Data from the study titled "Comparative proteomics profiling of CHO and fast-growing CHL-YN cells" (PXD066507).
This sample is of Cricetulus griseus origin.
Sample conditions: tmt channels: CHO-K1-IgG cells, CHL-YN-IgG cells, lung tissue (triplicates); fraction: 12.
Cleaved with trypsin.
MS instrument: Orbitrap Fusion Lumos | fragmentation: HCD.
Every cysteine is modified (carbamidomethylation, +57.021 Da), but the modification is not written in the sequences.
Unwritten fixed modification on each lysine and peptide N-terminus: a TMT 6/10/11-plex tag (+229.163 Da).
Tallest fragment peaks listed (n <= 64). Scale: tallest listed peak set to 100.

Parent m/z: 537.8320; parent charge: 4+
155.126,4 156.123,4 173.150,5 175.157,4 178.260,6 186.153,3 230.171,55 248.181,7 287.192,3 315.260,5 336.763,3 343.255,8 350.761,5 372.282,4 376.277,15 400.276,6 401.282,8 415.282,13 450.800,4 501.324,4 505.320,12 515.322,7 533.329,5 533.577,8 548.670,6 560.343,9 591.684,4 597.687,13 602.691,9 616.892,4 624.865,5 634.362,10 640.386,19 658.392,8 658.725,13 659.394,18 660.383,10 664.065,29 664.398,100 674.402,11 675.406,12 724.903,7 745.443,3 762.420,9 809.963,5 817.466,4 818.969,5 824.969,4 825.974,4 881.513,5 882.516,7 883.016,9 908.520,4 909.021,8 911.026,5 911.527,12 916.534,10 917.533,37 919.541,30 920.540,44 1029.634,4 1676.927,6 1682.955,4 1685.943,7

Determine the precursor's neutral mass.
Subtract 1.00728 from the m/z and multiply the result by 4: 2147.299 Da.

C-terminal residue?
The residue is lysine (K).

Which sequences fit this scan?
LKEAEKQEEK [almost certain, 99%]

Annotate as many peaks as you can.
230.17 intact tag, 376.28 y1, 415.28 b3++, 505.32 y2, 634.36 y3, 660.38 y7++, 560.34 y5++, 602.69 y9+++, 762.42 y4, 533.58 precursor-NH3++++, 343.26 b1, 515.32 b5++, 724.90 y8++, 548.67 b8+++, 315.26 a1, 624.87 y6++, 350.76 b2++, 533.33 precursor-H2O++++, 450.80 b4++, 591.68 b9+++, 1029.63 b5